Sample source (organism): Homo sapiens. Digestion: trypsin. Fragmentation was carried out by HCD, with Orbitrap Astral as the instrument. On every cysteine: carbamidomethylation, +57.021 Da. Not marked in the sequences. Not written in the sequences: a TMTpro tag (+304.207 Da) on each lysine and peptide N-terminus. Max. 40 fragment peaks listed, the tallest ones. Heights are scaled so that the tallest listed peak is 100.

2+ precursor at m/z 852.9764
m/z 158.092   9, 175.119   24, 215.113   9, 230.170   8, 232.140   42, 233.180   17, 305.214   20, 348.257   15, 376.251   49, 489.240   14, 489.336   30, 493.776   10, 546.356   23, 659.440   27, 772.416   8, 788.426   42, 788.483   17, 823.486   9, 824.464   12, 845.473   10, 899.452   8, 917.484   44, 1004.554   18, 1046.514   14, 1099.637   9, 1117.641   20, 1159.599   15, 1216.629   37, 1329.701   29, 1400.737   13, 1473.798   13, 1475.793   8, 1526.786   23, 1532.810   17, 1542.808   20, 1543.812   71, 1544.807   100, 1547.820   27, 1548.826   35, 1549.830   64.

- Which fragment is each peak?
  158.092 [y1-NH3]; 175.119 [y1]; 215.113 [y2-NH3]; 232.140 [y2]; 305.214 [intact tag]; 348.257 [a1]; 376.251 [b1]; 489.240 [y4]; 489.336 [b2]; 546.356 [b3]; 659.440 [b4]; 788.426 [y7]; 788.483 [b5]; 899.452 [y8-H2O]; 1004.554 [b7]; 1046.514 [y9]; 1099.637 [b8-H2O]; 1117.641 [b8]; 1159.599 [y10]; 1329.701 [y12]; 1473.798 [b11]

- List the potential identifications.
  1. ALGLEESLVQEGR [secure, 99%]